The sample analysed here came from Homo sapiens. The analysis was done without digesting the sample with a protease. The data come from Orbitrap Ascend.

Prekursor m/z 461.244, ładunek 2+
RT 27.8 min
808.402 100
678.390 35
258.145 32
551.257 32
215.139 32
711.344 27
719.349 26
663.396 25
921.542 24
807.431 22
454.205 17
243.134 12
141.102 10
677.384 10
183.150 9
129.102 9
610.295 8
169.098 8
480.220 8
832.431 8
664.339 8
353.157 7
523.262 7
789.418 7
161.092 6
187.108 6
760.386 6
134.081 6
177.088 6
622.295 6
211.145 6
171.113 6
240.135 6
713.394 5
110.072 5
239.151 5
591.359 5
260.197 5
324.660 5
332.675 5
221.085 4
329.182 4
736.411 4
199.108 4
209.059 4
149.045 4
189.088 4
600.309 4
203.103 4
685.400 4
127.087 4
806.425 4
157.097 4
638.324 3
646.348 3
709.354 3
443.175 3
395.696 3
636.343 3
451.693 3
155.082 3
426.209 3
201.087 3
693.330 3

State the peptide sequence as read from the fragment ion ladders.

Precursor neutral mass is 920.473 Da (m/z 461.244, charge state 2+).

From the C-terminus, the y series, with water plus one proton (19.018) as its origin:
y2 161.092: +142.074 = possibly A + A
y3 258.145: +97.053 = P
y4 329.182: +71.037 = A
y6 523.262: +194.080 = tentatively G + H, order unknown
y7 610.295: +87.033 = S
y8 711.344: +101.049 = T
y9 808.402: +97.058 = P
From the end of the y ladder to the whole peptide (MH+): 113.08 = L/I

The b-ion series, read from the N-terminus, with a start of 1.007 (one proton):
b2 211.145: +210.138 = tentatively L/I + P, order unknown
b? 664.339: +453.194 = a gap, left open
b? 832.431: +168.092 = tentatively A + P, order unknown
From the last b ion up to MH+ less water: 71.04 = A

The complement of y 161.092 lies 71.03 from b 832.431: A

So far the sequence reads LPTS[194.080 Da]APAA, with masses in place of the unread parts. Each L may be isoleucine.

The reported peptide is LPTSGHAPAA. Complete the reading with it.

194.080 Da is GH, whose residues add up to 194.080.
Total: 920.472 Da calculated, 920.473 Da from the precursor.

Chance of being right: 99%
Explained peaks:
110.07  immonium H
161.09  y2
183.15  a2
211.15  b2
240.14  y3-18
258.15  y3
329.18  y4
332.68  b7^2+
353.16  internal SGHA
395.70  y9-18^2+
480.22  internal PTSGH
523.26  y6
551.26  internal PTSGHA
610.30  y7
636.34  a7
664.34  b7
693.33  y8-18
711.34  y8
808.40  y9
832.43  b9